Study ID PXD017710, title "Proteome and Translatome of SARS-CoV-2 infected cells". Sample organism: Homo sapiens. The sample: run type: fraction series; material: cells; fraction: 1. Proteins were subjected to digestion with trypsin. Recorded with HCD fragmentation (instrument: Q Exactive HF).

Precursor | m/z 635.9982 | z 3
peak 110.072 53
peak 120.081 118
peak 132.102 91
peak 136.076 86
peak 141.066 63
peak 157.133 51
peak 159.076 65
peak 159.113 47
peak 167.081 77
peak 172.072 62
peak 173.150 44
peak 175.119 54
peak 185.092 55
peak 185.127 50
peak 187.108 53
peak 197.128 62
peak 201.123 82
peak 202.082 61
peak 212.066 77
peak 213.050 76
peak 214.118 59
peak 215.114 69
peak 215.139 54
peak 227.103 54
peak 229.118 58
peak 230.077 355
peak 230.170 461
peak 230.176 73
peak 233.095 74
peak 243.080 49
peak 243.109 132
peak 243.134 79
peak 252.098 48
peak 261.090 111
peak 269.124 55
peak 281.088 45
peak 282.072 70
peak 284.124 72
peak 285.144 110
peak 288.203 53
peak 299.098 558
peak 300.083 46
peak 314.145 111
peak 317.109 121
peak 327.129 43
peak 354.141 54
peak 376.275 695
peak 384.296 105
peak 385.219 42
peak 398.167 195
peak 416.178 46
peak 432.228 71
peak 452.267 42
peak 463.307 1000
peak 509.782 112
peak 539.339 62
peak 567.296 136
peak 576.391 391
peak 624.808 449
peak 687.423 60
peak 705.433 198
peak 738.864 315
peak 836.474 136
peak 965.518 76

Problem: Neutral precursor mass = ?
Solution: Applying (m/z − 1.00728) × 3 yields 1904.973 Da.

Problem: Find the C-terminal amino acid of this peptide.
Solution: Lysine, written K.

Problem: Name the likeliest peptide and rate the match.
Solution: NDSVVAGGGAIEMELSK(tmt)
Confidence: 99%

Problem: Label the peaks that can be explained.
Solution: 157.133 is int AI-CO | 159.113 is int SV-CO | 172.072 is int GGG | 185.127 is int AI | 187.108 is int SV | 201.123 is int LS | 202.082 is a2 | 212.066 is b2-H2O | 213.050 is b2-NH3 | 215.139 is int IE-CO | 230.077 is b2 | 230.170 is cleaved tag | 233.095 is int EM-CO | 243.080 is int EM-H2O | 243.109 is int AGGG | 243.134 is int IE | 261.090 is int EM | 299.098 is b3-H2O | 300.083 is b3-NH3 | 317.109 is b3 | 376.275 is y1 | 398.167 is b4-H2O | 416.178 is b4 | 463.307 is y2 | 576.391 is y3 | 687.423 is y4-H2O | 705.433 is y4 | 836.474 is y5 | 965.518 is y6